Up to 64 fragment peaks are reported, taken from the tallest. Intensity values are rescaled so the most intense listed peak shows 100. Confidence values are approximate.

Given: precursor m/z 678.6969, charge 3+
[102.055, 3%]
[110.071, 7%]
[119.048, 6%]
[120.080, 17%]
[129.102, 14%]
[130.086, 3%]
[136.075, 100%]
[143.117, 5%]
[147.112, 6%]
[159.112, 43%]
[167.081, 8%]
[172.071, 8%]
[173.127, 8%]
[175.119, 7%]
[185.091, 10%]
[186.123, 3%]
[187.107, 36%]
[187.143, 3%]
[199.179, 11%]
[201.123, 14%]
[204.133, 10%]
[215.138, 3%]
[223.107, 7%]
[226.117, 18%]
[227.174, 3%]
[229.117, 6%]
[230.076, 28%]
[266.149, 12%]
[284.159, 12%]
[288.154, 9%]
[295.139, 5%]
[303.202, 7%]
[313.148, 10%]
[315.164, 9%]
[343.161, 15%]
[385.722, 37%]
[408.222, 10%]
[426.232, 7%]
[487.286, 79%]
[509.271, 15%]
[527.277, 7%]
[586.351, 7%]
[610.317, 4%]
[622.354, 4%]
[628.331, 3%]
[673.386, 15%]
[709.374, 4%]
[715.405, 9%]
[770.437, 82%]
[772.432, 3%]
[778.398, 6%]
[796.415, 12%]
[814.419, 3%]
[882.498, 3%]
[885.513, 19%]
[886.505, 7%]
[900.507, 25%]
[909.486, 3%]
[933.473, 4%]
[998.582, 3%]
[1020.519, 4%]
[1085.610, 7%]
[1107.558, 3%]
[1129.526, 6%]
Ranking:
1) SVTPQSLTISSYPSVPSVGK (confidence 99%)
Precursor error: +0.4 ppm | Share of listed intensity explained: 69% | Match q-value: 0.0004 | From protein: Glycoprotein 130 (gp130, Q95US4) | Precursor neutral mass: 2033.069 Da
Explained peaks: 136.08 -> immonium Y; 770.44 -> y8; 487.29 -> y5; 159.11 -> a2; 385.72 -> y8++; 187.11 -> b2; 226.12 -> internal-PQ; 673.39 -> y7; 201.12 -> internal-VT; 129.10 -> y1-H2O; 284.16 -> internal-PSV; 266.15 -> internal-PSV-H2O; 796.42 -> b8-H2O; 204.13 -> y2; 313.15 -> internal-PQS; 185.09 -> internal-PS; 288.15 -> b3; 173.13 -> internal-VT-CO; 167.08 -> internal-PS-H2O; 303.20 -> y3; 426.23 -> internal-VTPQ; 527.28 -> internal-PQSLT; 586.35 -> y6; 147.11 -> y1; 295.14 -> internal-PQS-H2O; 709.37 -> y14-NH3++; 187.14 -> internal-LT-CO; 215.14 -> internal-LT; 130.09 -> y1-NH3; 1107.56 -> y11; 814.42 -> b8; 186.12 -> y2-H2O

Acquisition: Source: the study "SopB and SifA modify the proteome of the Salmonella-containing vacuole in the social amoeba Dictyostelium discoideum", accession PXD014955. Species listed for the study: Dictyostelium discoideum and Salmonella enterica subsp. enterica serovar Typhimurium str. 14028S. The study asks how the Salmonella Typhimurium effectors SopB and SifA remodel the Salmonella-containing vacuole in the amoeba Dictyostelium discoideum. Fractions enriched in the vacuoles were isolated from amoebae infected with wild-type, sopB or sifA bacteria and analysed by gel-fractionated shotgun proteomics. Sample details: fraction: gel slice 3. Proteins were proteolysed with trypsin. The measurements used Q Exactive as the mass spectrometer and HCD for fragmentation.